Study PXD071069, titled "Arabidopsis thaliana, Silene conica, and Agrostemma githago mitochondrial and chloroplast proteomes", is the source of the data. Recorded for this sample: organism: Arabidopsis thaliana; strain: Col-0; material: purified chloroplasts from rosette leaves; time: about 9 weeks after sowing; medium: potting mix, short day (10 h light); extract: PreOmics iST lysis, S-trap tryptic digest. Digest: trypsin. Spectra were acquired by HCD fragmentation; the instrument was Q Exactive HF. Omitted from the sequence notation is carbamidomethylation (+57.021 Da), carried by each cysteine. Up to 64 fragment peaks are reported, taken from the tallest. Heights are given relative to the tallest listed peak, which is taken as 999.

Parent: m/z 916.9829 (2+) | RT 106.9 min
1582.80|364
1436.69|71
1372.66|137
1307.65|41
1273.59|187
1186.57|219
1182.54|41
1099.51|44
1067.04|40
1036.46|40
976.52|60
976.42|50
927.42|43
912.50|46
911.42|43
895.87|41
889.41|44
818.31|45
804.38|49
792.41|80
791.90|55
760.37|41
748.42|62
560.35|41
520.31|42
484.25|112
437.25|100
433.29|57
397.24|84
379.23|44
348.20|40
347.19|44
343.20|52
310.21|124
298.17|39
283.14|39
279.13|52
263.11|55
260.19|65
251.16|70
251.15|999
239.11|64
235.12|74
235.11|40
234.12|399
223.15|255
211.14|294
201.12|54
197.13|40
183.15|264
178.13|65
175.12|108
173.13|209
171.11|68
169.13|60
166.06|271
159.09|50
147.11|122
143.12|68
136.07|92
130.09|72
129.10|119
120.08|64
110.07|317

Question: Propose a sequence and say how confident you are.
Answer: LHPIVSPISEFEHAEK
Confidence: confident, 99%

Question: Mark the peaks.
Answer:
| m/z | ion |
|---|---|
| 110.07 | immonium H |
| 120.08 | immonium F |
| 129.10 | y1-H2O |
| 130.09 | y1-NH3 |
| 147.11 | y1 |
| 173.13 | IS-CO internal |
| 183.15 | PI-CO internal |
| 201.12 | IS internal |
| 211.14 | PI internal |
| 223.15 | a2 |
| 235.12 | HP internal |
| 251.15 | b2 |
| 298.17 | SPI internal |
| 310.21 | PIV internal |
| 347.19 | y3 |
| 348.20 | b3 |
| 397.24 | PIVS internal |
| 484.25 | y4 |
| 560.35 | b5 |
| 791.90 | y14++ |
| 792.41 | y14++ 13C |
| 889.41 | y7 |
| 976.42 | y8 |
| 1186.57 | y10 |
| 1273.59 | y11 |
| 1372.66 | y12 |
| 1582.80 | y14 |

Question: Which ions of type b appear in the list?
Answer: b2, b3 and b5.